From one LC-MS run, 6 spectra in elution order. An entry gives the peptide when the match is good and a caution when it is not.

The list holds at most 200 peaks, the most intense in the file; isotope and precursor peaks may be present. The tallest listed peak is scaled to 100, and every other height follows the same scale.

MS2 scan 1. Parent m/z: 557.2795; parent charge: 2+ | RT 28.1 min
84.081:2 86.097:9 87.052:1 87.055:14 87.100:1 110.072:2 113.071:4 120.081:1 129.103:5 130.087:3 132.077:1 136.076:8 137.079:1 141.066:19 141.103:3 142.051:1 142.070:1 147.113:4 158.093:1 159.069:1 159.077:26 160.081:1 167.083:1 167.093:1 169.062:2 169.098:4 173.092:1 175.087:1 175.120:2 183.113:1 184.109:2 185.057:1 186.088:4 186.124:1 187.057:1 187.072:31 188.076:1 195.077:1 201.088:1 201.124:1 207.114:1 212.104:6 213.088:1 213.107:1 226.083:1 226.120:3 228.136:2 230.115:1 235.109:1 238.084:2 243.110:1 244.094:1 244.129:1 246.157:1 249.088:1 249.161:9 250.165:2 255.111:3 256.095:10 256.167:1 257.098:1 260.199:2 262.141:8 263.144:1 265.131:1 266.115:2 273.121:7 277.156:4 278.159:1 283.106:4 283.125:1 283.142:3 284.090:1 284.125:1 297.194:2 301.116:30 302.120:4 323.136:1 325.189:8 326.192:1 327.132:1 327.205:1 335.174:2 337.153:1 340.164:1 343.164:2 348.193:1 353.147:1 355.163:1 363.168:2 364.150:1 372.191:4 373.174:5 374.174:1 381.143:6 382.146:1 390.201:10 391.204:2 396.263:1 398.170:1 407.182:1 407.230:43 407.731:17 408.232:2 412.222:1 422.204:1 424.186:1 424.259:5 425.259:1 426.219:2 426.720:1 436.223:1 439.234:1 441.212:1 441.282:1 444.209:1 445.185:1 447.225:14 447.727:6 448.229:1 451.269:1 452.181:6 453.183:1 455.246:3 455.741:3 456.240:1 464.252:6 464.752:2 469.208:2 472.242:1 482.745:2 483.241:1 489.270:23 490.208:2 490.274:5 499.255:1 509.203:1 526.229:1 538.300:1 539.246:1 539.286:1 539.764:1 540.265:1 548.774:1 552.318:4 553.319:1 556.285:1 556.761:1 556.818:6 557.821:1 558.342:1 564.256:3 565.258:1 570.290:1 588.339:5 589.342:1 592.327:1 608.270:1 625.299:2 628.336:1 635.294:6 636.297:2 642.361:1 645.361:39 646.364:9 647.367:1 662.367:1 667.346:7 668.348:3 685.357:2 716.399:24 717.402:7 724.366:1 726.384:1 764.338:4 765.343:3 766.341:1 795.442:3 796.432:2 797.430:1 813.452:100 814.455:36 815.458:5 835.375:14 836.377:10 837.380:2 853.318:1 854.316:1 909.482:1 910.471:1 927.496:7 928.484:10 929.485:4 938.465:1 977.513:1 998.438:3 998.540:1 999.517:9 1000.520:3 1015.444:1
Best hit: N[Deamidated]ANPAGVVQDK
Assignment confidence: 60%
Other contenders: NAN[Deamidated]PAGVVQDK (25%)
Localization is not certain.
Precursor neutral mass: 1112.544 Da
Annotation (first sequence): [(84.081, "K-NH3 immonium"), (87.055, "N immonium"), (129.103, "y1-H2O"), (130.087, "y1-NH3"), (141.103, "internal PA-CO"), (147.113, "y1"), (158.093, "internal AN-CO"), (159.077, "a2"), (160.081, "a2 M+1"), (169.062, "b2-H2O"), (169.098, "internal PA"), (184.109, "internal NP-CO"), (186.088, "internal AN"), (187.072, "b2"), (188.076, "b2 M+1"), (212.104, "internal NP"), (213.107, "internal NP M+1"), (226.120, "internal PAG"), (228.136, "internal VQ"), (244.094, "internal QD"), (244.129, "y2-H2O"), (256.167, "internal GVV"), (262.141, "y2"), (263.144, "y2 M+1"), (273.121, "a3"), (283.106, "b3-H2O"), (283.142, "internal ANP"), (284.090, "b3-NH3"), (301.116, "b3"), (302.120, "b3 M+1"), (325.189, "internal PAGV"), (326.192, "internal PAGV M+1"), (327.205, "internal VVQ"), (340.164, "internal NPAG"), (343.164, "internal VQD"), (372.191, "y3-H2O"), (373.174, "y3-NH3"), (374.174, "y3-NH3 M+1"), (381.143, "b4-NH3"), (382.146, "b4-NH3 M+1"), (390.201, "y3"), (391.204, "y3 M+1"), (398.170, "b4"), (407.230, "y8²⁺"), (407.731, "y8²⁺ M+1"), (408.232, "y8²⁺ M+2"), (424.259, "internal PAGVV"), (425.259, "internal PAGVV M+1"), (441.212, "a5"), (452.181, "b5-NH3"), (453.183, "b5-NH3 M+1"), (455.246, "y9-H2O²⁺"), (455.741, "y9-NH3²⁺"), (456.240, "y9-NH3²⁺ M+1"), (464.252, "y9²⁺"), (464.752, "y9²⁺ M+1"), (469.208, "b5"), (472.242, "y4-NH3"), (489.270, "y4"), (490.274, "y4 M+1"), (509.203, "b6-NH3"), (526.229, "b6"), (548.774, "parent-NH3²⁺"), (552.318, "internal PAGVVQ"), (553.319, "internal PAGVVQ M+1"), (588.339, "y5"), (589.342, "y5 M+1"), (608.270, "b7-NH3"), (625.299, "b7"), (628.336, "y6-NH3"), (645.361, "y6"), (646.364, "y6 M+1"), (647.367, "y6 M+2"), (716.399, "y7"), (717.402, "y7 M+1"), (724.366, "b8"), (795.442, "y8-H2O"), (796.432, "y8-NH3"), (797.430, "y8-NH3 M+1"), (813.452, "y8"), (814.455, "y8 M+1"), (815.458, "y8 M+2"), (909.482, "y9-H2O"), (910.471, "y9-NH3"), (927.496, "y9"), (998.540, "y10")]

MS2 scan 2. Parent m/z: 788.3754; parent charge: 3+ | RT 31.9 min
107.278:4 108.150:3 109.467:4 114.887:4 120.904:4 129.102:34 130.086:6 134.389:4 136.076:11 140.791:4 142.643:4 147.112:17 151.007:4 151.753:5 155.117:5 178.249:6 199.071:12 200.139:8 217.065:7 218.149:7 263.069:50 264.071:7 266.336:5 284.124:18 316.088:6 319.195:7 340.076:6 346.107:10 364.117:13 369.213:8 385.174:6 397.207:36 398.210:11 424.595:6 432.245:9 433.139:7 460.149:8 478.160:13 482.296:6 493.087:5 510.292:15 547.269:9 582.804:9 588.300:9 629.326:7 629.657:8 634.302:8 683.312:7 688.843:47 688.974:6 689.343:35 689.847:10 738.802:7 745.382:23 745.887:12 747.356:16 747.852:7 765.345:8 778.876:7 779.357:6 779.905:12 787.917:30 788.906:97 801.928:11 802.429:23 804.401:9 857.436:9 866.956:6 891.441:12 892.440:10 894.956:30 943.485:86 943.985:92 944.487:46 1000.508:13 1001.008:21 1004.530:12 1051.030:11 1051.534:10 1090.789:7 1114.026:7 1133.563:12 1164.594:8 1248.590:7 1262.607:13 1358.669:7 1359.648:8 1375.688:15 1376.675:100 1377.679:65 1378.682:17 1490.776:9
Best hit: M[Oxidation]DTNPGELIPEEYRKP[Oxidation]GEGAK
Assignment confidence: 40%
Other contenders: none
Precursor neutral mass: 2362.104 Da
Annotation: [(129.102, "y1-H2O"), (130.086, "y1-NH3"), (136.076, "Y immonium"), (147.112, "y1"), (199.071, "b2-CH4SO"), (200.139, "y2-H2O"), (218.149, "y2"), (263.069, "b2"), (264.071, "b2 M+1"), (284.124, "internal PGE"), (346.107, "b3-H2O"), (364.117, "b3"), (397.207, "internal PGEL"), (398.210, "internal PGEL M+1"), (460.149, "b4-H2O"), (478.160, "b4"), (510.292, "internal PGELI"), (688.843, "y12²⁺"), (689.343, "y12²⁺ M+1"), (689.847, "y12²⁺ M+2"), (745.382, "y13²⁺"), (745.887, "y13²⁺ M+1"), (801.928, "y14²⁺"), (857.436, "y15-H2O²⁺"), (894.956, "y16²⁺"), (943.485, "y17²⁺"), (943.985, "y17²⁺ M+1"), (944.487, "y17²⁺ M+2"), (1000.508, "y18²⁺"), (1001.008, "y18²⁺ M+1"), (1051.030, "y19²⁺"), (1051.534, "y19²⁺ M+1"), (1133.563, "y10-NH3"), (1262.607, "y11-NH3"), (1358.669, "y12-H2O"), (1359.648, "y12-NH3"), (1376.675, "y12"), (1377.679, "y12 M+1"), (1378.682, "y12 M+2")]

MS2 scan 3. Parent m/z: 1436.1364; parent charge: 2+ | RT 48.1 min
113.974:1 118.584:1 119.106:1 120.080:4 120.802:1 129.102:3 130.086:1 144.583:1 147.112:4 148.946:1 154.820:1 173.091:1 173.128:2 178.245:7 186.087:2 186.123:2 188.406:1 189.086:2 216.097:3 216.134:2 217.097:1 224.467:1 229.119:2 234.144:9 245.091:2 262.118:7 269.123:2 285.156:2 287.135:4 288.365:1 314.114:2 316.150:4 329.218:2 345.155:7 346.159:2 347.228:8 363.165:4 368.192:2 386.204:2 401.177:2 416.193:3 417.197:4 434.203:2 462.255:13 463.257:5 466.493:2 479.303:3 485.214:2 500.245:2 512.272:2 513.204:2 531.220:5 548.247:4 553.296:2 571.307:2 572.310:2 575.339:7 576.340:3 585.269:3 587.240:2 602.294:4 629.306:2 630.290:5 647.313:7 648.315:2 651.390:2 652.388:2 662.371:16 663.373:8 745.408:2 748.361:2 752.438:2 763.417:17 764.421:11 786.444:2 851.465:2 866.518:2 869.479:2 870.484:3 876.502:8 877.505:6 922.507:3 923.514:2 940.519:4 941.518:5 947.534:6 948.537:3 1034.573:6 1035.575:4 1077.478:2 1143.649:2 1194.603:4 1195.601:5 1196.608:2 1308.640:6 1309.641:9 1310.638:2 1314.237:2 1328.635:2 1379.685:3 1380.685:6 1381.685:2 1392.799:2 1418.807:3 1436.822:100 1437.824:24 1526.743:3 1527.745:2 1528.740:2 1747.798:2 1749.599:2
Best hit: FNTANVMDM[Oxidation]NGMFANC[Carbamidomethyl]SALTSLDLSK selected as M+3
Assignment confidence: 50%
Other contenders: FNTANVMDMNGM[Oxidation]FANC[Carbamidomethyl]SALTSLDLSK selected as M+3 (35%); FNTANVM[Oxidation]DMN[Deamidated]GMFANC[Carbamidomethyl]SALTSLDLSK selected as M+2 (5%); FNTANVM[Oxidation]DMNGMFANC[Carbamidomethyl]SALTSLDLSK selected as M+3 (5%)
Precursor neutral mass: 2870.258 Da (M+3 peak)
Annotation (first sequence): [(120.080, "F immonium"), (129.102, "y1-H2O"), (130.086, "y1-NH3"), (147.112, "y1"), (173.091, "internal TA"), (186.087, "internal AN"), (189.086, "internal TS"), (216.097, "internal NT"), (216.134, "y2-H2O"), (229.119, "internal LD"), (234.144, "y2"), (245.091, "b2-NH3"), (262.118, "b2"), (269.123, "internal NTA-H2O"), (285.156, "internal ANV"), (287.135, "internal NTA"), (316.150, "internal SLD"), (329.218, "y3-H2O"), (345.155, "b3-H2O"), (346.159, "b3-H2O M+1"), (347.228, "y3"), (363.165, "b3"), (386.204, "internal TANV"), (401.177, "internal NTAN"), (416.193, "b4-H2O"), (417.197, "internal TSLD"), (434.203, "b4"), (462.255, "y4"), (463.257, "y4 M+1"), (531.220, "b5-NH3"), (548.247, "b5"), (575.339, "y5"), (576.340, "y5 M+1"), (629.306, "b6-H2O"), (630.290, "b6-NH3"), (647.313, "b6"), (648.315, "b6 M+1"), (662.371, "y6"), (663.373, "y6 M+1"), (745.408, "y7-H2O"), (763.417, "y7"), (764.421, "y7 M+1"), (876.502, "y8"), (877.505, "y8 M+1"), (947.534, "y9"), (948.537, "y9 M+1"), (1034.573, "y10"), (1035.575, "y10 M+1"), (1194.603, "y11"), (1195.601, "y11 M+1"), (1196.608, "y11 M+2"), (1308.640, "y12"), (1309.641, "y12 M+1"), (1310.638, "y12 M+2"), (1379.685, "y13"), (1380.685, "y13 M+1"), (1381.685, "y13 M+2"), (1526.743, "y14"), (1527.745, "y14 M+1"), (1528.740, "y14 M+2")]

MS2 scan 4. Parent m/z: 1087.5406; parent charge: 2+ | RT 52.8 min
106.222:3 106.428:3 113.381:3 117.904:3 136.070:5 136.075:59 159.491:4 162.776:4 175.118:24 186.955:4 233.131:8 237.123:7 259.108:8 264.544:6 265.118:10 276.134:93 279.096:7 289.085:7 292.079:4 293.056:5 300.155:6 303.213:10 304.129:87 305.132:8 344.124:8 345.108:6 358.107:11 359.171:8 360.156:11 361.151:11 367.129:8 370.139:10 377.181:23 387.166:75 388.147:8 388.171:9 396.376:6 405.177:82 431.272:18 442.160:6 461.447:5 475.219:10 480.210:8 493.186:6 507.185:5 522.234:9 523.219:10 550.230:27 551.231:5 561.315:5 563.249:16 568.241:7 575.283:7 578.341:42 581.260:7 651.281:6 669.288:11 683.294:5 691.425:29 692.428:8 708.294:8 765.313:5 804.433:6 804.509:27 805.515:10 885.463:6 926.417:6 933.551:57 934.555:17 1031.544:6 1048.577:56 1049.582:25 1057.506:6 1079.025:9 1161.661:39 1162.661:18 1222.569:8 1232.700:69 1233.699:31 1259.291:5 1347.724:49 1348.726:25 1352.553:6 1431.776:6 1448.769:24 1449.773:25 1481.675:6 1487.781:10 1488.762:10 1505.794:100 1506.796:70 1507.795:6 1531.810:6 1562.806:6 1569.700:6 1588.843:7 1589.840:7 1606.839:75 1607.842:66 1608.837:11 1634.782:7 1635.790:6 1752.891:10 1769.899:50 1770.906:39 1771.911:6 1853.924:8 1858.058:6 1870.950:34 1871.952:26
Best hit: [Delta:H(2)C(2)]-NYTYTGTDAIDEIIFQKR
Assignment confidence: 45%
Other contenders: [Delta:H(2)C(2)]-NYTYTGTDAIDEILFQKR (45%)
These differ only by I and L, which have the same mass.
Precursor neutral mass: 2173.067 Da
Annotation (first sequence): [(136.075, "Y immonium"), (175.118, "y1"), (237.123, "internal YT-CO"), (265.118, "internal YT"), (276.134, "a2"), (300.155, "internal DAI"), (303.213, "y2"), (304.129, "b2"), (305.132, "b2 M+1"), (377.181, "a3"), (387.166, "b3-H2O"), (388.147, "b3-NH3"), (388.171, "b3-H2O M+1"), (405.177, "b3"), (431.272, "y3"), (550.230, "b4-H2O"), (551.231, "b4-H2O M+1"), (561.315, "y4-NH3"), (568.241, "b4"), (578.341, "y4"), (651.281, "b5-H2O"), (669.288, "b5"), (691.425, "y5"), (692.428, "y5 M+1"), (708.294, "b6-H2O"), (804.509, "y6"), (805.515, "y6 M+1"), (885.463, "y15²⁺"), (933.551, "y7"), (934.555, "y7 M+1"), (1031.544, "y8-NH3"), (1048.577, "y8"), (1049.582, "y8 M+1"), (1079.025, "parent-NH3²⁺"), (1161.661, "y9"), (1162.661, "y9 M+1"), (1232.700, "y10"), (1233.699, "y10 M+1"), (1347.724, "y11"), (1348.726, "y11 M+1"), (1352.553, "b12-H2O"), (1448.769, "y12"), (1449.773, "y12 M+1"), (1487.781, "y13-H2O"), (1488.762, "y13-NH3"), (1505.794, "y13"), (1506.796, "y13 M+1"), (1507.795, "y13 M+2"), (1588.843, "y14-H2O"), (1589.840, "y14-H2O M+1"), (1606.839, "y14"), (1607.842, "y14 M+1"), (1608.837, "y14 M+2"), (1752.891, "y15-NH3"), (1769.899, "y15"), (1770.906, "y15 M+1"), (1771.911, "y15 M+2"), (1853.924, "y16-NH3"), (1870.950, "y16"), (1871.952, "y16 M+1")]

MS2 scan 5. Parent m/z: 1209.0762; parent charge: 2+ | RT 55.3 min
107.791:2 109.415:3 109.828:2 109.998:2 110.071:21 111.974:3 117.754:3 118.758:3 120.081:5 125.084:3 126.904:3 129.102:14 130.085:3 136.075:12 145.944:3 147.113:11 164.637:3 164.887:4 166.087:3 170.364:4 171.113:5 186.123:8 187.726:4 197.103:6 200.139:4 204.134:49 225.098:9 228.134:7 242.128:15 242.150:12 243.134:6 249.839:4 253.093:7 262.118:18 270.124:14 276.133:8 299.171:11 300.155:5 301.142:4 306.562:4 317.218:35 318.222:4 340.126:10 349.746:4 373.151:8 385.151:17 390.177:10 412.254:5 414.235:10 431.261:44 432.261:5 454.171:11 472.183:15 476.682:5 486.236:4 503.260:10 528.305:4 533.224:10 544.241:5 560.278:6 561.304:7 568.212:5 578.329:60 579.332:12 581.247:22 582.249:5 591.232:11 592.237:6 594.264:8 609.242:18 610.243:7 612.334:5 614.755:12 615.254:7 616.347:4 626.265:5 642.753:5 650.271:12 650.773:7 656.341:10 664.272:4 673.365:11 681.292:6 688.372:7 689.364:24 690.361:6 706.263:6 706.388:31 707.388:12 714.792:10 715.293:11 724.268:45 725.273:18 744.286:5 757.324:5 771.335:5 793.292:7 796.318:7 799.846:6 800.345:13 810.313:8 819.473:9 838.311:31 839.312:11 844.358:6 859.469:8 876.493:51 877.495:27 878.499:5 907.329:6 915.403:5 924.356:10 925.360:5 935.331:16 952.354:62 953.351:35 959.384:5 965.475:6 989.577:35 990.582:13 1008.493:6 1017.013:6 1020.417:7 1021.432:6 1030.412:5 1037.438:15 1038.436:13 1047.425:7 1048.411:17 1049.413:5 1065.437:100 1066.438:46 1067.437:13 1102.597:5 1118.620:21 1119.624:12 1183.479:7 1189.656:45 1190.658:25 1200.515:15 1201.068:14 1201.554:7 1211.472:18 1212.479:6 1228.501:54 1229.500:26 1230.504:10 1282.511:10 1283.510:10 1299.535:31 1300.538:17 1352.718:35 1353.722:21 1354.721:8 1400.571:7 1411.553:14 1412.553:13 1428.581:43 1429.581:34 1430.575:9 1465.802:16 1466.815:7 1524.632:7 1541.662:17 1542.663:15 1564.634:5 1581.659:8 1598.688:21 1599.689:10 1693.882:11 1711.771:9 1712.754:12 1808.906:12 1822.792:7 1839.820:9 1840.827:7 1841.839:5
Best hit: [Delta:H(2)C(2)]-GWDSHDNNLYAELGLQFNLGK
Assignment confidence: 60%
Other contenders: none
Precursor neutral mass: 2416.138 Da
Annotation: [(110.071, "H immonium"), (120.081, "F immonium"), (129.102, "y1-H2O"), (130.085, "y1-NH3"), (136.075, "Y immonium"), (147.113, "y1"), (171.113, "internal LG"), (186.123, "y2-H2O"), (197.103, "internal SH-CO"), (200.139, "internal NL-CO"), (204.134, "y2"), (225.098, "internal SH"), (228.134, "internal NL"), (242.128, "a2"), (242.150, "internal LQ"), (243.134, "internal EL"), (253.093, "internal HD"), (262.118, "internal FN"), (270.124, "b2"), (276.133, "internal QF"), (299.171, "internal GLQ"), (300.155, "internal ELG"), (317.218, "y3"), (318.222, "y3 M+1"), (340.126, "internal DSH"), (385.151, "b3"), (390.177, "internal QFN"), (412.254, "internal LGLQ"), (414.235, "y4-NH3"), (431.261, "y4"), (432.261, "y4 M+1"), (454.171, "b4-H2O"), (472.183, "b4"), (503.260, "internal LQFN"), (561.304, "y5-NH3"), (578.329, "y5"), (579.332, "y5 M+1"), (581.247, "a5"), (582.249, "a5 M+1"), (591.232, "b5-H2O"), (592.237, "b5-H2O M+1"), (609.242, "b5"), (610.243, "b5 M+1"), (614.755, "b10²⁺"), (615.254, "b10²⁺ M+1"), (650.271, "b11²⁺"), (650.773, "b11²⁺ M+1"), (689.364, "y6-NH3"), (690.361, "y6-NH3 M+1"), (706.263, "b6-H2O"), (706.388, "y6"), (707.388, "y6 M+1"), (714.792, "b12²⁺"), (715.293, "b12²⁺ M+1"), (724.268, "b6"), (725.273, "b6 M+1"), (771.335, "b13²⁺"), (799.846, "b14²⁺"), (810.313, "a7"), (819.473, "y7"), (838.311, "b7"), (839.312, "b7 M+1"), (859.469, "y8-NH3"), (876.493, "y8"), (877.495, "y8 M+1"), (878.499, "y8 M+2"), (924.356, "a8"), (925.360, "a8 M+1"), (935.331, "b8-NH3"), (952.354, "b8"), (953.351, "b8 M+1"), (989.577, "y9"), (990.582, "y9 M+1"), (1008.493, "y18-NH3²⁺"), (1017.013, "y18²⁺"), (1037.438, "a9"), (1038.436, "a9 M+1"), (1047.425, "b9-H2O"), (1048.411, "b9-NH3"), (1049.413, "b9-NH3 M+1"), (1065.437, "b9"), (1066.438, "b9 M+1"), (1067.437, "b9 M+2"), (1118.620, "y10"), (1119.624, "y10 M+1"), (1189.656, "y11"), (1190.658, "y11 M+1"), (1211.472, "b10-NH3"), (1212.479, "b10-NH3 M+1"), (1228.501, "b10"), (1229.500, "b10 M+1"), (1230.504, "b10 M+2"), (1282.511, "b11-NH3"), (1283.510, "b11-NH3 M+1"), (1299.535, "b11"), (1300.538, "b11 M+1"), (1352.718, "y12"), (1353.722, "y12 M+1"), (1354.721, "y12 M+2"), (1411.553, "b12-NH3"), (1412.553, "b12-NH3 M+1"), (1428.581, "b12"), (1429.581, "b12 M+1"), (1430.575, "b12 M+2"), (1465.802, "y13"), (1466.815, "y13 M+1"), (1524.632, "b13-NH3"), (1541.662, "b13"), (1542.663, "b13 M+1"), (1581.659, "b14-NH3"), (1598.688, "b14"), (1599.689, "b14 M+1"), (1693.882, "y15"), (1711.771, "b15"), (1808.906, "y16"), (1822.792, "b16-NH3"), (1839.820, "b16"), (1840.827, "b16 M+1"), (1841.839, "b16 M+2")]

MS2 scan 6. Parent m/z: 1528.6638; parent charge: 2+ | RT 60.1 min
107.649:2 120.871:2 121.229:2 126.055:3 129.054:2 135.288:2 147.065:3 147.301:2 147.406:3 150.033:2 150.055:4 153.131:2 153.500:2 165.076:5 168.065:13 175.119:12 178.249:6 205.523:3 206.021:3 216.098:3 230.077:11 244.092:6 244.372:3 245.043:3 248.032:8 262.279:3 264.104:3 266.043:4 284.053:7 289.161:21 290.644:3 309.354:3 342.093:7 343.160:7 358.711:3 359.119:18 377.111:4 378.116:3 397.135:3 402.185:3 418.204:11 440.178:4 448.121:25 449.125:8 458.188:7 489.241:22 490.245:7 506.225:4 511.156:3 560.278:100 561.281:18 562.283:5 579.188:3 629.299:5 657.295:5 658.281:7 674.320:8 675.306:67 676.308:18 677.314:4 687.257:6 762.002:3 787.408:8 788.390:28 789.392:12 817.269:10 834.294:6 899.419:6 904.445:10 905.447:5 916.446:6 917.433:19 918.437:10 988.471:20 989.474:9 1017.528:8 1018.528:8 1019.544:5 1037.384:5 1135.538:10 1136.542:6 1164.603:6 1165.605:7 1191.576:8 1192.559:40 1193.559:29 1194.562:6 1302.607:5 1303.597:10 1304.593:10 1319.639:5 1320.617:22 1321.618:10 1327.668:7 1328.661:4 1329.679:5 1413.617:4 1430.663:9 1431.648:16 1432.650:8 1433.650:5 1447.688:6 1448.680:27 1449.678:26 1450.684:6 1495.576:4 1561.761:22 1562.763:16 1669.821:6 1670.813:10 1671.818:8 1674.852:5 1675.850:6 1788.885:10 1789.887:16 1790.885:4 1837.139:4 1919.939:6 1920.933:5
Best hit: DNEVNDM[Oxidation]MATMNLIQQGFAEIN[Deamidated]AAENR
Assignment confidence: 90%
Other contenders: none
Calculated monoisotopic mass: 3055.3321 Da; Precursor error: -6.2 ppm; Precursor neutral mass: 3055.313 Da
Annotation: [(175.119, "y1"), (216.098, "internal NE-CO"), (230.077, "b2"), (244.092, "internal NE"), (289.161, "y2"), (342.093, "b3-NH3"), (343.160, "internal NEV"), (359.119, "b3"), (377.111, "internal NDM[Oxidation]"), (418.204, "y3"), (440.178, "b4-H2O"), (458.188, "b4"), (489.241, "y4"), (490.245, "y4 M+1"), (560.278, "y5"), (561.281, "y5 M+1"), (562.283, "y5 M+2"), (657.295, "y6-H2O"), (658.281, "y6-NH3"), (675.306, "y6"), (676.308, "y6 M+1"), (677.314, "y6 M+2"), (687.257, "b6"), (788.390, "y7"), (789.392, "y7 M+1"), (817.269, "b7-NH3"), (834.294, "b7"), (899.419, "y8-H2O"), (917.433, "y8"), (918.437, "y8 M+1"), (988.471, "y9"), (989.474, "y9 M+1"), (1135.538, "y10"), (1136.542, "y10 M+1"), (1192.559, "y11"), (1193.559, "y11 M+1"), (1194.562, "y11 M+2"), (1302.607, "y12-H2O"), (1303.597, "y12-NH3"), (1304.593, "y12-NH3 M+1"), (1320.617, "y12"), (1321.618, "y12 M+1"), (1430.663, "y13-H2O"), (1431.648, "y13-NH3"), (1432.650, "y13-NH3 M+1"), (1433.650, "y13-NH3 M+2"), (1448.680, "y13"), (1449.678, "y13 M+1"), (1450.684, "y13 M+2"), (1495.576, "b13"), (1561.761, "y14"), (1562.763, "y14 M+1"), (1674.852, "y15"), (1675.850, "y15 M+1"), (1788.885, "y16"), (1789.887, "y16 M+1"), (1790.885, "y16 M+2"), (1919.939, "y17"), (1920.933, "y17 M+1")]

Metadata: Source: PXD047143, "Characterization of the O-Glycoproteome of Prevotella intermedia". The material is from Prevotella intermedia ATCC 25611 = DSM 20706. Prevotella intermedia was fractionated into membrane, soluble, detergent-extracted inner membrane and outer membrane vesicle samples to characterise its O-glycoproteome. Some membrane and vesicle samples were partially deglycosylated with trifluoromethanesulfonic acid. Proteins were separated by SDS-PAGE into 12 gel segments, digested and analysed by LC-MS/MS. Recorded for this sample: strain: ATCC 25611. Digestion protease: trypsin. Instrument: Orbitrap Fusion Lumos.